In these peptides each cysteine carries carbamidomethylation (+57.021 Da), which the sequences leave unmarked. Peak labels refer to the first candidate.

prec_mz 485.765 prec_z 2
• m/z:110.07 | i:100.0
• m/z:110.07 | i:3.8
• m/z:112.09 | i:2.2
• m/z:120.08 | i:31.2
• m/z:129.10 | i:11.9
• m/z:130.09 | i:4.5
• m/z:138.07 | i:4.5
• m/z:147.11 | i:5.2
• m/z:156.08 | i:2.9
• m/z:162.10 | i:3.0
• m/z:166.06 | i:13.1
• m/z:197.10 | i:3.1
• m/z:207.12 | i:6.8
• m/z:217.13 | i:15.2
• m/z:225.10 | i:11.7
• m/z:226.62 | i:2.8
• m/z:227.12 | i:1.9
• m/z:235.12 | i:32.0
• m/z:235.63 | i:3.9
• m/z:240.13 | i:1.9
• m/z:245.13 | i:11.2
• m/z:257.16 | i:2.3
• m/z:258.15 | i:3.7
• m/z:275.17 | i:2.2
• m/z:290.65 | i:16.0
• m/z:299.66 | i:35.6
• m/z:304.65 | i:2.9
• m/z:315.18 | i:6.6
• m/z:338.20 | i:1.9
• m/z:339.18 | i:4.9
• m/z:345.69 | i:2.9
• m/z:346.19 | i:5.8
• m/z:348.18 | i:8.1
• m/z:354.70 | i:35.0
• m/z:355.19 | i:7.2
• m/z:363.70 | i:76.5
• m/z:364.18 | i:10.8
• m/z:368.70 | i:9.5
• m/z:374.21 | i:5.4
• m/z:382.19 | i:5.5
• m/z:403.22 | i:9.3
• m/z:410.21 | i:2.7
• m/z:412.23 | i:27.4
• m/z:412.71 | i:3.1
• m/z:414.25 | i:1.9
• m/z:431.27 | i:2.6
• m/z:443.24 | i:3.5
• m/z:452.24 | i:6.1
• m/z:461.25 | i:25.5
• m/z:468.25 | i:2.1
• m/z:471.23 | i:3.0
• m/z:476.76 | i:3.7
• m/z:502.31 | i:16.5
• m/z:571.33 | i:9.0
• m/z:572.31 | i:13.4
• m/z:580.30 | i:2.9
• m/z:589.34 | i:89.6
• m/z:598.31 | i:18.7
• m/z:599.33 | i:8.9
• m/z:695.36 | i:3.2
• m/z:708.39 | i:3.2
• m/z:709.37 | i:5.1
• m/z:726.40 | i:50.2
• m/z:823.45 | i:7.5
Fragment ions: y1 = 147.11; y2 = 275.17; y3 = 431.27; y4 = 502.31; y5 = 589.34; y6 = 726.40; y6^2+ = 363.70; y7 = 823.45; y7^2+ = 412.23; b2 = 245.13; b3 = 382.19; b7^2+ = 412.71; y1-H2O = 129.10; y1-NH3 = 130.09; y2-H2O = 257.16; y2-NH3 = 258.15; y3-NH3 = 414.25; y5-H2O = 571.33; y5-NH3 = 572.31; y6-H2O = 708.39; y6-NH3 = 709.37; y6-H2O^2+ = 354.70; y6-NH3^2+ = 355.19; y7-H2O^2+ = 403.22; b2-H2O = 227.12; b3-H2O = 364.18; a2 = 217.13; p-H2O^2+ = 476.76; int. HS-CO = 197.10; int. PH-CO = 207.12; int. HS = 225.10; int. PH = 235.12; int. SAR = 315.18; int. SARQ = 443.24; int. HSAR = 452.24; H immonium = 110.07; R-NH3 immonium = 112.09; F immonium = 120.08
Sequence: FPHSARQK [0.99]
Intensity explained: 77%
Bond coverage: 7 of 7
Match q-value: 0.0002
Order not fixed by the main ion series: none

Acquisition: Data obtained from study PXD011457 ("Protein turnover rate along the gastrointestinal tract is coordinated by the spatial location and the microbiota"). Sampled organism(s): Mus musculus. Sample details: treatment: germ-free. Proteolysis was carried out with trypsin. Fragmentation method: HCD.